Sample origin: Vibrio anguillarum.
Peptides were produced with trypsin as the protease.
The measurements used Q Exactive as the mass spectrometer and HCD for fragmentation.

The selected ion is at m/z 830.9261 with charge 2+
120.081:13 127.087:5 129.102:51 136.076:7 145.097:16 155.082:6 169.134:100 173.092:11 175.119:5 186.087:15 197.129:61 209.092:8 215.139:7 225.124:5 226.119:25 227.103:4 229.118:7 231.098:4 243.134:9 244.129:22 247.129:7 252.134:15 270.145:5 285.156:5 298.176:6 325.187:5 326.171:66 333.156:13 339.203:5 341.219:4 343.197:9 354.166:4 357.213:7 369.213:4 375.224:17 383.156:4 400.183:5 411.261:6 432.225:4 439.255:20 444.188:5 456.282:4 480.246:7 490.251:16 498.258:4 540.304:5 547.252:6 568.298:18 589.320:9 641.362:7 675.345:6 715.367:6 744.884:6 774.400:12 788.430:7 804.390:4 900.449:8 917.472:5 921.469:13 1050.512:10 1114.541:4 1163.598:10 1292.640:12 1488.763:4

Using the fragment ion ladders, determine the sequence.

The neutral mass calculated from the precursor m/z 830.9261 and charge 2+ is 1659.838 Da.

Reading from the C-terminal end, the y series starts at water plus a proton (19.018):
y2 247.129: +228.111 = a gap that could be D + L/I, or E + V, or M + P
y3 375.224: +128.095 = K
y4 490.251: +115.027 = D
y5 589.320: +99.069 = V
y7 774.400: +185.080 = a gap that could be A + N, or G + Q
y8 921.469: +147.069 = F
y9 1050.512: +129.043 = E
y10 1163.598: +113.086 = L/I
y11 1292.640: +129.042 = E
y13 1488.763: +196.123 = a gap that could be P + V
Spacing between the final y ion and MH+: 172.08 = a gap that could be A + T

Take a proton (1.007) as the start and read the b series from the N-terminus:
b2 173.092: +172.085 = a gap that could be A + T
b3 270.145: +97.053 = P
b4 369.213: +99.068 = V
b5 498.258: +129.045 = E

Putting the steps together: [172.085 Da]PVELEF[185.080 Da]VDK[228.111 Da]. This is not a full sequence. L = Leu or Ile.

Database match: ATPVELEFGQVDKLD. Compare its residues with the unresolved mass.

172.085 Da is AT, whose residues add up to 172.085.
185.080 Da is GQ, whose residues add up to 185.080.
228.111 Da is LD, whose residues add up to 228.111.
The whole peptide comes to 1659.836 Da, against 1659.838 measured.

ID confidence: 99%
Ion assignments:
m/z 120.081: F immonium
m/z 145.097: a2+
m/z 155.082: b2-H2O+
m/z 173.092: b2+
m/z 229.118: y2-H2O+
m/z 247.129: y2+
m/z 252.134: b3-H2O+
m/z 270.145: b3+
m/z 285.156: internal GQV
m/z 298.176: internal TPV
m/z 326.171: internal PVE
m/z 333.156: internal FGQ
m/z 341.219: a4+
m/z 343.197: internal VDK
m/z 357.213: y3-H2O+
m/z 369.213: b4+
m/z 375.224: y3+
m/z 400.183: internal GQVD
m/z 432.225: internal FGQV
m/z 439.255: internal PVEL
m/z 456.282: internal VDKL
m/z 480.246: b5-H2O+
m/z 490.251: y4+
m/z 498.258: b5+
m/z 568.298: internal PVELE
m/z 589.320: y5+
m/z 715.367: internal PVELEF
m/z 744.884: y13++
m/z 774.400: y7+
m/z 921.469: y8+
m/z 1050.512: y9+
m/z 1163.598: y10+
m/z 1292.640: y11+
m/z 1488.763: y13+